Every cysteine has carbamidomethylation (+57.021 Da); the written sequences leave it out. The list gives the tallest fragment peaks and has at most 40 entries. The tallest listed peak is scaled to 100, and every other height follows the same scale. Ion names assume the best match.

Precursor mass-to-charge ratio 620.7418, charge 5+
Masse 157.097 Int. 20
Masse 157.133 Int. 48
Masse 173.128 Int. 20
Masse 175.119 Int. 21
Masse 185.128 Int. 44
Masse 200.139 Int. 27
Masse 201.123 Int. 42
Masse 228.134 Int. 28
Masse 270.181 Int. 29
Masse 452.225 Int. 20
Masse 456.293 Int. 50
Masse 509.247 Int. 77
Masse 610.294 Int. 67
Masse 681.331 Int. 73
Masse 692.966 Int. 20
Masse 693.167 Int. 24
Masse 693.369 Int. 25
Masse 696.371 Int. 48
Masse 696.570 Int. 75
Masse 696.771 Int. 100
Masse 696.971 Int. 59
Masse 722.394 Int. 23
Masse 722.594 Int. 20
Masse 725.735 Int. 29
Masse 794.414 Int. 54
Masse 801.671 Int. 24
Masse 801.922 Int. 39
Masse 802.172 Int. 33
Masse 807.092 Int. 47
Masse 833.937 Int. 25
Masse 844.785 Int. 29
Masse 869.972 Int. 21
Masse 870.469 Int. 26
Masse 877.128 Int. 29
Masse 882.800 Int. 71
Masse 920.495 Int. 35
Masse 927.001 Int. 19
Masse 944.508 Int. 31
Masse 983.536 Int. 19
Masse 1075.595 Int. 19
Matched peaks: b2 157.10, y1 175.12, b3 270.18, y4 452.23, y5 509.25, y6 610.29, y7 681.33, y20^3+ 725.74, y8 794.41, y22^3+ 807.09, y23^3+ 844.79, y24^3+ 882.80, y25^3+ 920.50
Possible sequences:
- GVLALNLEDGTLHRFRAKNTVIATGGYGR: 0.90
Monoisotopic mass: 3098.6737 Da | Mass error: -0.4 ppm | From protein: Succinate dehydrogenase [ubiquinone] flavoprotein subunit, mitochondrial (SdhA, Q94523) | Stretches of unproven order: G1-V2, E8-D9, G10-V21, G26-G28

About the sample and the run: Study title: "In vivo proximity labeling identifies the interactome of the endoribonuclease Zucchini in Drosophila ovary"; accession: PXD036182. This sample is of Drosophila melanogaster origin. The sample: material: ovary; genotype: transgenic Zucchini-TurboID; treatment: bait: Zucchini-TurboID; extract: streptavidin-enriched biotinylated peptides. The protein sample was treated with trypsin for digestion. Instrument: Orbitrap Eclipse (fragmentation by HCD).